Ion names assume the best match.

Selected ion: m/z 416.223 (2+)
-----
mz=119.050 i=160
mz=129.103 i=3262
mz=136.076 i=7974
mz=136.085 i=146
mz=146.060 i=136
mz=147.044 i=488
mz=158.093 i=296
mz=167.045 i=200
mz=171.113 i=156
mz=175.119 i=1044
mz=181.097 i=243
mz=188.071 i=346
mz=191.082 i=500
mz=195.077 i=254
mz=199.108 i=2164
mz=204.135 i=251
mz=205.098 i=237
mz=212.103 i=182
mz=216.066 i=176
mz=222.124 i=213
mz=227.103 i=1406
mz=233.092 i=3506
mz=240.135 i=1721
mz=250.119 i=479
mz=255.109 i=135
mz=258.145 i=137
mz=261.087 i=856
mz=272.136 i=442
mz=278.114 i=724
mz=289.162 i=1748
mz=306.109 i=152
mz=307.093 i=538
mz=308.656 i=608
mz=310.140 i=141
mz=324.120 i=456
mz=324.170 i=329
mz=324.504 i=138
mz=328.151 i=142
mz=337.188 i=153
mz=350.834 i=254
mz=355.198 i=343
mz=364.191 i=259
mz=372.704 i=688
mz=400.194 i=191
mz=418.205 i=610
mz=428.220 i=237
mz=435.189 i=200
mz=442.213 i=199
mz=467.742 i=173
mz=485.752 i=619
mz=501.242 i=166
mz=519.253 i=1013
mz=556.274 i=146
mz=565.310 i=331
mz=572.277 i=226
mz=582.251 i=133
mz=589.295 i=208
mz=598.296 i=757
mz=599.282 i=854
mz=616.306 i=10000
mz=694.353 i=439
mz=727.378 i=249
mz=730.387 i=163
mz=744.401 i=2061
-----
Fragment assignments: 158.093 y1-NH3+; 175.119 y1+; 199.108 b4-NH3++; 227.103 b2-NH3+; 272.136 y2-NH3+; 289.162 y2+; 400.194 y3-H2O+; 418.205 y3+
Call: KDLGENR
Probability: 0.30

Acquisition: Organism of origin: Moorella thermoacetica ATCC 39073. Sample conditions: strain: ATCC 39073. The proteins had been digested by trypsin. Run on Orbitrap Fusion Lumos, fragmented with HCD.